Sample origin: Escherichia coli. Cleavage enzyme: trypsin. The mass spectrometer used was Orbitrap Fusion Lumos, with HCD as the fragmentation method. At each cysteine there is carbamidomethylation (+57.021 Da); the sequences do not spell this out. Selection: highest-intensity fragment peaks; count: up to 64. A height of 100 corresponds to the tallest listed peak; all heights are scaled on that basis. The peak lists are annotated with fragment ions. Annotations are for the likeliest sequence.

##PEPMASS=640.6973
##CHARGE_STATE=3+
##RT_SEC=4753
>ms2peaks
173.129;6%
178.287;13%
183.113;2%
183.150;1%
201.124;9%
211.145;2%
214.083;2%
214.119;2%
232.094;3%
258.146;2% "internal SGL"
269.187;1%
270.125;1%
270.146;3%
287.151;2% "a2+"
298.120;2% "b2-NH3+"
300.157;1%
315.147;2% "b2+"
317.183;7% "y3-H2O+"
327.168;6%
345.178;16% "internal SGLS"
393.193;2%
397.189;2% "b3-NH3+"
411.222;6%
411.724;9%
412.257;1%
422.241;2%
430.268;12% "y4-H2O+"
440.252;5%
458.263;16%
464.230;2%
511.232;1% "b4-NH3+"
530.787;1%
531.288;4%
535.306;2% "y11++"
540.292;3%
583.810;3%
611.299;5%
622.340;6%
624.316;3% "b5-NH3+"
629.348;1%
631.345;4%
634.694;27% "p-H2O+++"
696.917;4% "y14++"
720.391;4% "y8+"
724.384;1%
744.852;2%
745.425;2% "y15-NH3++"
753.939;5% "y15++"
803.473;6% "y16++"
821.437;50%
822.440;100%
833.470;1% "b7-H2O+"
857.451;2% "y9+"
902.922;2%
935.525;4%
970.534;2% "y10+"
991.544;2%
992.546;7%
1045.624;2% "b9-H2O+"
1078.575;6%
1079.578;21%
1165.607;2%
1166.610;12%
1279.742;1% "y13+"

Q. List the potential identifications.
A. QWVNLPLVLHGASGLSTK
Estimated probability: 99%

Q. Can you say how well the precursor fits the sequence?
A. theoretical_mz=640.6949; error=+3.7 ppm.

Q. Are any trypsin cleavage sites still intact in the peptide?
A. Zero.

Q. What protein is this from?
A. D-tagatose-1,6-bisphosphate aldolase subunit GatY (gatY, Q8X4R2), residues 199 to 216.

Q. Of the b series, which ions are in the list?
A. b2.